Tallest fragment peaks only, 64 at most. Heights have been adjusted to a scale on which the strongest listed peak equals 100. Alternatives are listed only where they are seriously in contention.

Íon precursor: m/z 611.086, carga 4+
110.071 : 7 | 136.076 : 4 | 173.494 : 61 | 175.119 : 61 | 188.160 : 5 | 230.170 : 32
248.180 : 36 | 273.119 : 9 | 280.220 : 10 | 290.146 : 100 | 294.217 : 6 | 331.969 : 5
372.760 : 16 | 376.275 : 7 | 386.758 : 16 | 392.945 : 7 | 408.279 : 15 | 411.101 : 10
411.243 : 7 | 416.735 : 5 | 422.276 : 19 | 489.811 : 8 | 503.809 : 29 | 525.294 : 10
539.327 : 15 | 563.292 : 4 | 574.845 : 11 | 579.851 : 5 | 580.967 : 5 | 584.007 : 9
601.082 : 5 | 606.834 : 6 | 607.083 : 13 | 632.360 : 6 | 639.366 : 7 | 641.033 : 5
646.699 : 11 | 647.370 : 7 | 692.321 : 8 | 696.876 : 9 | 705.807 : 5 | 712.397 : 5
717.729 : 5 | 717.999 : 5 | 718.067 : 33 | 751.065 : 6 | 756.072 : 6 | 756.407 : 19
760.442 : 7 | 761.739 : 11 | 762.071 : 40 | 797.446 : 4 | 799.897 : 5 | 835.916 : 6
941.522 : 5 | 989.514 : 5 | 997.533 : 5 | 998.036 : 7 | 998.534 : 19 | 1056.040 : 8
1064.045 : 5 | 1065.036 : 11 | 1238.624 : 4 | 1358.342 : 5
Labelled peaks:
- y1 +R, 175.12
- y2 +D, 290.15
- y6, 692.32
- y7++ +K[TMT6plex], 525.29
- y12++, 799.90
- b1++ +[TMT6plex]-K[TMT6plex], 294.22
- b3++ +GQ, 386.76
- b4++ +A, 422.28
- b5++ +Y, 503.81
- b6++ +A, 539.33
- b7++ +A, 574.85
- b8++ +E, 639.37
- b9++ +D, 696.88
- b10+++ +K[TMT6plex], 584.01
- b12+++ +TS, 646.70
- b14+++ +VD, 718.07
- b15+++ +D, 756.41
- y2-NH3, 273.12
- parent-NH3++++, 606.83
- immonium Y, 136.08
- whole tag, 230.17
- parent-NH3++++ isotope, 607.08
Interpretation: [TMT6plex]-K[TMT6plex]GQAYAAEDK[TMT6plex]TSVDDR
P(correct): 0.99
Could also be: none
Share of listed intensity explained: 52%; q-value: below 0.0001; Observed mass: 2440.315 Da; Order not shown by the fragments: G2-Q3, T11-S12, V13-D14

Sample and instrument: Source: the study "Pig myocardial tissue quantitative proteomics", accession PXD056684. Sampled organism(s): Sus scrofa domesticus. Sample details: strain: Large White; material: myocardial tissue. Enzyme used for proteolysis: trypsin. Data were collected with HCD fragmentation on Orbitrap Fusion.